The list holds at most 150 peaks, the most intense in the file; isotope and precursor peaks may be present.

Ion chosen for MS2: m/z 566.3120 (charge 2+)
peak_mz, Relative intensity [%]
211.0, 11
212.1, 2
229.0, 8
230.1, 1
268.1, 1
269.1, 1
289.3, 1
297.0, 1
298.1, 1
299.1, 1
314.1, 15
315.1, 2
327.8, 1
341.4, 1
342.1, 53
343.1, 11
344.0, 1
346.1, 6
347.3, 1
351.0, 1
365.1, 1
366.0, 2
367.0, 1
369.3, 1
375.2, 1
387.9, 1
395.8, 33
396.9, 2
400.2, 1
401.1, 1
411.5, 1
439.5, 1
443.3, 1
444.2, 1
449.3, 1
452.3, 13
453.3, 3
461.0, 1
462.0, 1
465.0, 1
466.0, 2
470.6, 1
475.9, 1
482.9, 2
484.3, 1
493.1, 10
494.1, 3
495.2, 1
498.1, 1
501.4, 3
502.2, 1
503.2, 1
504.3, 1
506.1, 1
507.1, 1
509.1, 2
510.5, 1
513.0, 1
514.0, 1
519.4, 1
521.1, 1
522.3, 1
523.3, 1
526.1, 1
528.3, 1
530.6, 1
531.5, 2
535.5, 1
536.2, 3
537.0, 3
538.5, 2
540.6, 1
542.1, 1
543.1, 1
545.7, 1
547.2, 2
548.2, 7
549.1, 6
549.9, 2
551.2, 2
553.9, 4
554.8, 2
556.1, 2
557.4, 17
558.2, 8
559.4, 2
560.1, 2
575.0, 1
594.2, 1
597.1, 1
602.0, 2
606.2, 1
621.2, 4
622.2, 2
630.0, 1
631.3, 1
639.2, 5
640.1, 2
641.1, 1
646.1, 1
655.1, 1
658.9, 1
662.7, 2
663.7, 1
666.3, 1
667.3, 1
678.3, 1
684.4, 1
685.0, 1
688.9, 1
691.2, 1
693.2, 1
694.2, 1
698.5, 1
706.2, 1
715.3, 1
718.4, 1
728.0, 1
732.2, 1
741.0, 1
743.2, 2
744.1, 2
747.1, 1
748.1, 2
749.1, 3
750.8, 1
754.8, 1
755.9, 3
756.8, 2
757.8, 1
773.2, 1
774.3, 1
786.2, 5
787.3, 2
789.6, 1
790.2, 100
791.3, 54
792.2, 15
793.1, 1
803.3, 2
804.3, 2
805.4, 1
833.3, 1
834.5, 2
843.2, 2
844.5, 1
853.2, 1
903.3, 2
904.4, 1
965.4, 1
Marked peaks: y3 at 346.1, y4 at 493.1, y7 at 790.2, y7++ at 395.8, y8++ at 452.3, b2 at 229.0, b3 at 342.1, b6 at 639.2, b7 at 786.2, b8 at 843.2, b2-H2O at 211.0, b6-H2O at 621.2, a3 at 314.1, precursor-H2O++ at 557.4, y4 iso1 at 494.1, b6 iso1 at 640.1, b7 iso1 at 787.3, y7 iso1 at 791.3
First choice: (+42.01)-SVIPSLFGNR
Estimated confidence: 99%
Formula: C51H82N14O15 | Error: +0.9 ppm | Bonds covered: 5 of 9 | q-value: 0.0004 | Observed mass: 1130.609 Da | Order not shown by the fragments: S1-V2, P4-L6, N9-R10

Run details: Enzyme: trypsin. Fragmented by CID. Fragment tolerance: 0.5 m/z.